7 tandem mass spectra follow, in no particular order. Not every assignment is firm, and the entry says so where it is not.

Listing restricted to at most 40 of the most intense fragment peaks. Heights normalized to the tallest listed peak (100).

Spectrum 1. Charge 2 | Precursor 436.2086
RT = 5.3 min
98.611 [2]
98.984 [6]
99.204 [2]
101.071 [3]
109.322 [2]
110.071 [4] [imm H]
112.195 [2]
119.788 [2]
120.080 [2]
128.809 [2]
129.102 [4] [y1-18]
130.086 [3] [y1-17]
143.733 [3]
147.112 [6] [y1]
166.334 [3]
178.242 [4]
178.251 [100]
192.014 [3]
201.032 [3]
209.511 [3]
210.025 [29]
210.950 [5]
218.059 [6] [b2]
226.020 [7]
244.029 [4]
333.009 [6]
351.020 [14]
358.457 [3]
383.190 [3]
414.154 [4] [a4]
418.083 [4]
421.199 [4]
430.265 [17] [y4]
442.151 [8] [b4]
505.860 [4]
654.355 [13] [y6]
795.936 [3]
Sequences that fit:
1. GC[+57.0215]SHPSVK [25%]

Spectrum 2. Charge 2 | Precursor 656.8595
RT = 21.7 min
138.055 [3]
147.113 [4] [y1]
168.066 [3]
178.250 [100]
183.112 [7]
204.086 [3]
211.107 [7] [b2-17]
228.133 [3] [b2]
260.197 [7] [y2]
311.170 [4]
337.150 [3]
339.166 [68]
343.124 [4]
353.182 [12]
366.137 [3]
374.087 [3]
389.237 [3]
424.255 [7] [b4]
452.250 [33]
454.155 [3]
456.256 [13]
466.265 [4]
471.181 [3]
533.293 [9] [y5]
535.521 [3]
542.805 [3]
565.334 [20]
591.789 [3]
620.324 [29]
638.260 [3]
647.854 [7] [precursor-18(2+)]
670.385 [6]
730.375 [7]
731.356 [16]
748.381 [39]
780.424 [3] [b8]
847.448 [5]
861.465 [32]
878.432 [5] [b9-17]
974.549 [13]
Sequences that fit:
1. LNVPGGEIDASLK [65%]

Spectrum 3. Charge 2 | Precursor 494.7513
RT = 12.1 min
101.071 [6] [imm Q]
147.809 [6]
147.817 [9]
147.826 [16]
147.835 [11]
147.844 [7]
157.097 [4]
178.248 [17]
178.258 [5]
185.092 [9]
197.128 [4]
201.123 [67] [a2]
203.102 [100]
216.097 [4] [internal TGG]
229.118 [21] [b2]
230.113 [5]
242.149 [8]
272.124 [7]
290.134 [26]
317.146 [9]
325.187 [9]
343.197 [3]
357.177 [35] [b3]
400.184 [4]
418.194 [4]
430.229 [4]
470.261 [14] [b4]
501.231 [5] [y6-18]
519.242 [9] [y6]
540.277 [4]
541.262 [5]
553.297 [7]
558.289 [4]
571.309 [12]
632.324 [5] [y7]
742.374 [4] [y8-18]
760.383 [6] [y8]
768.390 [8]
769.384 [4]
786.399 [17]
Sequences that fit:
1. EVQLVETGGG [50%]

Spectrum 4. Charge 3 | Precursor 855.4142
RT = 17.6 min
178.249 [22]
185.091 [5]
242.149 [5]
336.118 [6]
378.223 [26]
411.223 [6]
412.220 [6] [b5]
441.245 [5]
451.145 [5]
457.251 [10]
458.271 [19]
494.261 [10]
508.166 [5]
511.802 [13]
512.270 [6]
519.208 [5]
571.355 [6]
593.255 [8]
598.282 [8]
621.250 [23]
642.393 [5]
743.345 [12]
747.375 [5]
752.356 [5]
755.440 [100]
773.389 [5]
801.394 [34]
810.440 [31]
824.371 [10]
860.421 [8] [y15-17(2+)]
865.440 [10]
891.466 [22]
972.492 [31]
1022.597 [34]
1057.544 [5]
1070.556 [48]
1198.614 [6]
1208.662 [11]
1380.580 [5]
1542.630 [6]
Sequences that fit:
1. VPTGGVEEGLLERHSN[+0.9840]GSQSQHSR at M+2 [30%]
2. VPTGGVEEGLLERHSNGSQ[+0.9840]SQHSR at M+2 [15%]
3. VPTGGVEEGLLERHSNGSQSQ[+0.9840]HSR at M+2 [15%]

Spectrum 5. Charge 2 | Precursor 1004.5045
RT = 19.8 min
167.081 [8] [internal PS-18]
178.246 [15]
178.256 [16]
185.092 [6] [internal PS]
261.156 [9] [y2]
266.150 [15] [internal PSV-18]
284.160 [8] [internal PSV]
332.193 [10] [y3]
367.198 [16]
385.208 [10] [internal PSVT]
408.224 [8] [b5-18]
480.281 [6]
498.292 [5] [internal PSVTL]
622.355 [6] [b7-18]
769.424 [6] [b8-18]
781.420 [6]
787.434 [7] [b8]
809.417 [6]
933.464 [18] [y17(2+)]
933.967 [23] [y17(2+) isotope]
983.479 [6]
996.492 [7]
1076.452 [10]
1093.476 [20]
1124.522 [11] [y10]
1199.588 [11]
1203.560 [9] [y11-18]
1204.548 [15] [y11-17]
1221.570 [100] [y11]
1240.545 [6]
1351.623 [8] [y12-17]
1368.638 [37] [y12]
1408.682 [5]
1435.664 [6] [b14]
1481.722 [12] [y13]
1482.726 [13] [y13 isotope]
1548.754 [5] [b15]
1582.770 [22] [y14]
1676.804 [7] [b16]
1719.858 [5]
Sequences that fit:
1. AAPSVTLFPPSSEELQANK plus a sodium ion in place of a proton (+21.982 Da), site not determined [90%]

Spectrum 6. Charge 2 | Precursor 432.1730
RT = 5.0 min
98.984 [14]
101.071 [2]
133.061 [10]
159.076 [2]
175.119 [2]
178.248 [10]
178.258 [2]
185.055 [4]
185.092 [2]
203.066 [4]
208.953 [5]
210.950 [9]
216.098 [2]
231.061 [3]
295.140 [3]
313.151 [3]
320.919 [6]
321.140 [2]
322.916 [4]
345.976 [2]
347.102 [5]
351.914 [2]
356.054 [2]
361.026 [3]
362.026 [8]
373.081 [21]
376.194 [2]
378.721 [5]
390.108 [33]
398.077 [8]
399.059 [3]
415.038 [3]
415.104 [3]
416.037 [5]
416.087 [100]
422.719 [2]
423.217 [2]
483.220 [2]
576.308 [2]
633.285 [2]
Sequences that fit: unidentified

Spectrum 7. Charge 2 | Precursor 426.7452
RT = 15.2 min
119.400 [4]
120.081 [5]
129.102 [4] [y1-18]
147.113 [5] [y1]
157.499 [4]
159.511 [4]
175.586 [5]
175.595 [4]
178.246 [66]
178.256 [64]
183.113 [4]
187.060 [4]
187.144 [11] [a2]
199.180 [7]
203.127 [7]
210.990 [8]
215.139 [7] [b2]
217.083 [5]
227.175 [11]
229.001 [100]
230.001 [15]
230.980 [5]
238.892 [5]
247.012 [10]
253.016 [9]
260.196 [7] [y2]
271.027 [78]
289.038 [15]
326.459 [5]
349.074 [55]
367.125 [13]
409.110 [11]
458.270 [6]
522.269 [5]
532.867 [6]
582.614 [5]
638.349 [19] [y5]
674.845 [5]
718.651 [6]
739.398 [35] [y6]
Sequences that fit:
1. LTSQYIK [45%]

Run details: Sample origin: Homo sapiens. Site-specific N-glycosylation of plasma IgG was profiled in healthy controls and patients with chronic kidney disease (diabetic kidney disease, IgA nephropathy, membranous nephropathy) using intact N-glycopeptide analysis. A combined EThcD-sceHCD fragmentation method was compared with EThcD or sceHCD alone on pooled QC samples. Digestion of the proteins employed trypsin. Recorded with HCD fragmentation (instrument: Orbitrap Fusion Lumos).